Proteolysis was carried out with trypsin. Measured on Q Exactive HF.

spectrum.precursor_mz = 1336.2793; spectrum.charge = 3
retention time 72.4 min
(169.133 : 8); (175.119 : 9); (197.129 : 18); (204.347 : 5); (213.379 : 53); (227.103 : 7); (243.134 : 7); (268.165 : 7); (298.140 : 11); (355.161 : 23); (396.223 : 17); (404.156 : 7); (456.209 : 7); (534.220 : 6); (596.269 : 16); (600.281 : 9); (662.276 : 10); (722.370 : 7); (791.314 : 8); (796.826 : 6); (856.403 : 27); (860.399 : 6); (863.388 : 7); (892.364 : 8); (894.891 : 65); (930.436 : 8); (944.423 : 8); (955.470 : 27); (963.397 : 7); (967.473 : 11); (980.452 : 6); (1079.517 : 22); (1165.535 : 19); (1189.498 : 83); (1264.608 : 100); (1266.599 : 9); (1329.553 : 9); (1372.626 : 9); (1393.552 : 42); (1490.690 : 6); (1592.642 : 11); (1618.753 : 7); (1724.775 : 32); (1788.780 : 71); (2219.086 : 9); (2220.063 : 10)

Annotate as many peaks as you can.
169.133 a(2), 175.119 y(1), 197.129 b(2), 227.103 internal-EP, 243.134 internal-LE, 268.165 b(3), 298.140 internal-PAE, 355.161 internal-QPE, 396.223 internal-PVAQ, 456.209 internal-PEQT, 534.220 y(4), 600.281 internal-PVAQGM[Oxidation], 662.276 y(5), 722.370 b(7), 791.314 y(6), 796.826 y(14)++, 892.364 y(7), 894.891 y(16)++, 944.423 y(17)++, 963.397 y(8), 1079.517 b(10), 1189.498 y(10), 1264.608 b(12), 1329.553 y(12)-CH4SO, 1393.552 y(12), 1490.690 b(14), 1592.642 y(14), 1618.753 b(15), 1724.775 y(16)-CH4SO, 1788.780 y(16), 2219.086 b(21)

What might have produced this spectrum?
VPAEPLDDLEGQPEQTGTLEVPVAQGM[Oxidation]PEATEQDEDR
Estimated probability: 99%

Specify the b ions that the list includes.
b2, b3, b7, b10, b12, b14, b15 and b21.

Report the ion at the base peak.
m/z 1264.608 represents b(12), namely the first 12 residues (VPAEPLDDLEGQ), charge 1+.